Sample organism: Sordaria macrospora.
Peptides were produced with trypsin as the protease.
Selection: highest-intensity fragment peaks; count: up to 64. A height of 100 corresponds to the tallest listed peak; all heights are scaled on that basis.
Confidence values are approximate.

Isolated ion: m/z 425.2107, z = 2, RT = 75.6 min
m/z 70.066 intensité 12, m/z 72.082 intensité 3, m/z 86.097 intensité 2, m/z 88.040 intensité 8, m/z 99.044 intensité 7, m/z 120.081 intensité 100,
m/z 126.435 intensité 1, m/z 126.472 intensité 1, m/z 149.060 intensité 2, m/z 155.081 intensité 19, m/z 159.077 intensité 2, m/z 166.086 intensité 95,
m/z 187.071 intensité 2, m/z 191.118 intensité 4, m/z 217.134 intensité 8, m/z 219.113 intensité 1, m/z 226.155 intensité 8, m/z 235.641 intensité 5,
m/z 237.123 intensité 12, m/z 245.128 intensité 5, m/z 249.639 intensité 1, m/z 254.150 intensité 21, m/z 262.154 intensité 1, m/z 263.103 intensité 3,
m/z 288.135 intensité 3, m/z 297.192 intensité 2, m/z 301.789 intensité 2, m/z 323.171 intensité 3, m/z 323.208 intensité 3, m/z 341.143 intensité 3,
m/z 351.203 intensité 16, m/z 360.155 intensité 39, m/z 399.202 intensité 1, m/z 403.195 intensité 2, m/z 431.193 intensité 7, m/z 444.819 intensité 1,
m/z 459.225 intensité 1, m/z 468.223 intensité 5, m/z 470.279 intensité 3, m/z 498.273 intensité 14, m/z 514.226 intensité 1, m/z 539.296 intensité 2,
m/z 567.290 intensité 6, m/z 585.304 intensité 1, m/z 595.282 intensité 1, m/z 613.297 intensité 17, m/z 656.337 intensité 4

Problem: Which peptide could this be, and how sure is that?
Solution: PGVPFDAF (0.99)

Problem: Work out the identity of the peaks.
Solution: {"70.066": "imm. P", "72.082": "imm. V", "88.040": "imm. D", "120.081": "imm. F", "155.081": "b2", "159.077": "internal DA-CO", "166.086": "y1", "187.071": "internal DA", "217.134": "internal PF-CO", "219.113": "y2-H2O", "226.155": "a3", "237.123": "y2", "245.128": "internal PF", "254.150": "b3", "263.103": "internal FD", "323.208": "a4", "351.203": "b4", "360.155": "internal PFD", "431.193": "internal PFDA", "459.225": "internal VPFD", "470.279": "a5", "498.273": "b5", "585.304": "a6", "595.282": "b6-H2O", "613.297": "b6"}

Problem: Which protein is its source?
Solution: Uncharacterized protein (SMACR_03483, A0A8S8ZQJ9), residues 2 to 9.

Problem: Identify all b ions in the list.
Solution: b2, b3, b4, b5 and b6.

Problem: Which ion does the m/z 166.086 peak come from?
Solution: What appears at m/z 166.086 is y1, namely the last residue (F), charge 1+.